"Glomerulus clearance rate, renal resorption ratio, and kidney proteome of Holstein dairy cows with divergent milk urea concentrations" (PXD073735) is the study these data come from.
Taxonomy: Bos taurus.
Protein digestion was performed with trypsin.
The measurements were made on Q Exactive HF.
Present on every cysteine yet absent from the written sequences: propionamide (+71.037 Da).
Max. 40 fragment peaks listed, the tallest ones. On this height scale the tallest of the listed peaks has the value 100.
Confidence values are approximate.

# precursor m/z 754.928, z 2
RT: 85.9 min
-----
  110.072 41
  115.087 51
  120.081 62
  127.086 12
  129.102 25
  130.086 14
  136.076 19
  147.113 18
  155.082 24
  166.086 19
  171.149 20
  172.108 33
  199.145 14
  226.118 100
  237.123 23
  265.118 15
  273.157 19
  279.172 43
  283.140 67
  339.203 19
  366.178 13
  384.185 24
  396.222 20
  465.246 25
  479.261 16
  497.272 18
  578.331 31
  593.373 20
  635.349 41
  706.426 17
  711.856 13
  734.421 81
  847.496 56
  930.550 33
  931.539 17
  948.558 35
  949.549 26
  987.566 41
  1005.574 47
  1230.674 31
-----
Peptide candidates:
1. VVEHLGVLTGPQLF [0.99]
Mods: none | Calculated monoisotopic mass: 1507.8399 Da | Share of listed intensity explained: 76% | Bonds covered: 10 of 13 | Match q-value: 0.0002 | Protein: Epidermal growth factor receptor kinase substrate 8-like protein 2 (EPS8L2, G5E5T1) | Location: 781-794 | Protein's organism: Bos taurus | Termini: one end was not made by the enzyme
Matched peaks:
110.072: H immonium
120.081: F immonium
127.086: int. GP-CO
155.082: int. GP
166.086: y1
171.149: a2
199.145: b2
226.118: int. PQ
279.172: y2
283.140: int. GPQ
339.203: int. PQL
366.178: int. VEH
384.185: int. TGPQ
396.222: int. GPQL
465.246: b4
479.261: int. VEHL
578.331: b5
635.349: b6
706.426: a7
734.421: b7
847.496: b8
930.550: b9-H2O
931.539: y9
948.558: b9
987.566: b10-H2O
1005.574: b10
1230.674: b12